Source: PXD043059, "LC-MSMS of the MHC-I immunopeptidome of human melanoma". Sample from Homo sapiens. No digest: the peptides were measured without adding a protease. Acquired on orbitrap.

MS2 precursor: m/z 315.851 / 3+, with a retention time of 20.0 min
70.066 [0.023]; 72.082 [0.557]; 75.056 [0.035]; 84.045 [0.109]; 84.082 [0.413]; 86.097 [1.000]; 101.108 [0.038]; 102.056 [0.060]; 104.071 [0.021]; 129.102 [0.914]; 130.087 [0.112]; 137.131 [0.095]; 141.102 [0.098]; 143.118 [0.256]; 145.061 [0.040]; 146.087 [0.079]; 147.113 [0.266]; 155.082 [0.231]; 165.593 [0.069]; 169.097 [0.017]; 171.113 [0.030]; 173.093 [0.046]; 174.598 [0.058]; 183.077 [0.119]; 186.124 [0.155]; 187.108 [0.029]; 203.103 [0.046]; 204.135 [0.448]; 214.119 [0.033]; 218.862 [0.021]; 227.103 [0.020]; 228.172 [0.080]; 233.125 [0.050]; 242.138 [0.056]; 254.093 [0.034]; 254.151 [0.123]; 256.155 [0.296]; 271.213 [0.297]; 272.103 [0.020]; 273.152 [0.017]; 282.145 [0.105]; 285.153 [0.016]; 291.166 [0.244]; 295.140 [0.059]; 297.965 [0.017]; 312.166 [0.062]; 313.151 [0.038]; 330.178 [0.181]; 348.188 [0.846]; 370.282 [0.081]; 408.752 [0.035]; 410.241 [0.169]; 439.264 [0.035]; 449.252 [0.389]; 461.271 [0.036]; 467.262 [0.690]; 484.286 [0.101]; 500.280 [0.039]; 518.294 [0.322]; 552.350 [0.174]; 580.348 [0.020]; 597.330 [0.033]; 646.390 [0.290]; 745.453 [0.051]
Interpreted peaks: 72.082 (immonium V); 84.045 (immonium E-H2O); 84.082 (immonium K-NH3); 86.097 (immonium L/I); 101.108 (immonium K); 102.056 (a1); 129.102 (y1-H2O); 130.087 (y1-NH3); 143.118 (AV-CO internal); 145.061 (GS internal); 146.087 (y3^2); 147.113 (y1); 165.593 (y4-H2O^2); 171.113 (AV internal); 173.093 (a2); 174.598 (y4^2); 183.077 (b2-H2O); 186.124 (y2-H2O); 187.108 (y2-NH3); 204.135 (y2); 228.172 (VK internal); 282.145 (b3-H2O); 291.166 (y3); 330.178 (y4-H2O); 348.188 (y4); 408.752 (y9^2); 410.241 (b4-H2O); 461.271 (y5); 467.262 (b5-H2O); 500.280 (y6-H2O); 518.294 (y6); 580.348 (b6-H2O); 646.390 (y7); 745.453 (y8)
Possible sequences:
* EAVKGIGSGK: confident, 99%
Modifications: none | Elemental formula: C40H72N12O14 | Intensity explained: 76% | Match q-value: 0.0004 | Protein: Legumain (LGMN, Q99538) | Taxon: Homo sapiens